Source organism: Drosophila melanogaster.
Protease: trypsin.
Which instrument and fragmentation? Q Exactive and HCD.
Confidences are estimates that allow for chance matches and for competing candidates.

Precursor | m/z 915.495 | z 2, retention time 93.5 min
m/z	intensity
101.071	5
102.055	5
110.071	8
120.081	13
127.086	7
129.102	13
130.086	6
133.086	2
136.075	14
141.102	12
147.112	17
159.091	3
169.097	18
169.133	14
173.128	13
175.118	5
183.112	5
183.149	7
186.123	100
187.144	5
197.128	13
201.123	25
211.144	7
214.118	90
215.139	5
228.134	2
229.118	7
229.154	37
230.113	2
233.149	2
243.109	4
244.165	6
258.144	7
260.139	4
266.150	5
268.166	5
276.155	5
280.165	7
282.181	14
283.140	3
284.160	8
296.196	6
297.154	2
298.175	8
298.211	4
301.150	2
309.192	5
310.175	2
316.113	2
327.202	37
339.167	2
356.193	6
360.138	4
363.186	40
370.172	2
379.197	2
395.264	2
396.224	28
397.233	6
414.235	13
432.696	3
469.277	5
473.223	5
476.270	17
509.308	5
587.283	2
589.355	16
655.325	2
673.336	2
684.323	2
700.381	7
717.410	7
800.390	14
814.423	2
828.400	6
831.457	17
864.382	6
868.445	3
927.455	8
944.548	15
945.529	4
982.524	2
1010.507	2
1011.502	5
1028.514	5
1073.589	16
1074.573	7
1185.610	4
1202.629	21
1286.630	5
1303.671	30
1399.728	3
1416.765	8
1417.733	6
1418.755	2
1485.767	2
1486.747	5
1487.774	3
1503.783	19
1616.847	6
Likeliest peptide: NVLSLTEELNQLLSEK
Match probability: 0.99
Modifications: none
Elemental formula: C79H136N20O29
Explained intensity: 67%
From protein: Discs large 5, isoform A (Dlg5, Q9VKG8)
Protein positions: 230-245
Taxon: Drosophila melanogaster
Assignments:
101.071	immonium Q
102.055	immonium E
129.102	y1-H2O
130.086	y1-NH3
147.112	y1
173.128	internal-LS-CO
183.112	internal-LS-H2O
186.123	a2
187.144	internal-LT-CO
197.128	internal-LT-H2O
201.123	internal-LS
214.118	b2
215.139	internal-LT
228.134	internal-LN
243.109	internal-NQ
258.144	y2-H2O
276.155	y2
309.192	b3-H2O
310.175	b3-NH3
327.202	b3
356.193	internal-LNQ
360.138	internal-TEE
363.186	y3
396.224	b4-H2O
414.235	b4
469.277	internal-LNQL
473.223	internal-LTEE
476.270	y4
509.308	b5-H2O
589.355	y5
700.381	y6-NH3
717.410	y6
814.423	y7-NH3
831.457	y7
868.445	b8-H2O
944.548	y8
1073.589	y9
1185.610	y10-NH3
1202.629	y10
1286.630	y11-NH3
1303.671	y11
1399.728	y12-NH3
1416.765	y12
1485.767	y13-H2O
1486.747	y13-NH3
1503.783	y13
1616.847	y14